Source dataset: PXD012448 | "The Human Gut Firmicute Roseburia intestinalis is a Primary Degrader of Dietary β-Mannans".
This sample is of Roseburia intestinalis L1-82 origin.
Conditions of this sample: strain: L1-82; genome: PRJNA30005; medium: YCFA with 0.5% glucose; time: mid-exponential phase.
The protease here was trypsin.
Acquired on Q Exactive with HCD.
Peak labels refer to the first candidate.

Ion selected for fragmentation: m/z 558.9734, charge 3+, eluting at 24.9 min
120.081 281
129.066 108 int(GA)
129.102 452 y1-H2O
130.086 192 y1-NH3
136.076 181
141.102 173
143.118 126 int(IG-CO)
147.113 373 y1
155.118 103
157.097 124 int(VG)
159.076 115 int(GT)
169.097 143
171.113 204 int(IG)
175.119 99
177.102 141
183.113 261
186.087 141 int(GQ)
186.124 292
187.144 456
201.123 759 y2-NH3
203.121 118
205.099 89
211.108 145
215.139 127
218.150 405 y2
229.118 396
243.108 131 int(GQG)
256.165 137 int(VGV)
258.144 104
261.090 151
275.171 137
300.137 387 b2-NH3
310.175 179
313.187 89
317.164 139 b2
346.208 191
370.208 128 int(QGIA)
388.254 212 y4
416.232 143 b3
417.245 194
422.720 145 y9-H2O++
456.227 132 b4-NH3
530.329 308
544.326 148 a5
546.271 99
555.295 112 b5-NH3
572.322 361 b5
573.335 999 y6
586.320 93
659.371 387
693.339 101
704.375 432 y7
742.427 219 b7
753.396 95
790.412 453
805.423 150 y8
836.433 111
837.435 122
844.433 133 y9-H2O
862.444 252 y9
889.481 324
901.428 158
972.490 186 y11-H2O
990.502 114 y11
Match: [Carbamidomethyl]-MKVGVIGAGTMGQGIAK 65% or MK[Carbamidomethyl]VGVIGAGTMGQGIAK 5%
Localization is not certain.
Neutral mass: 1673.898 Da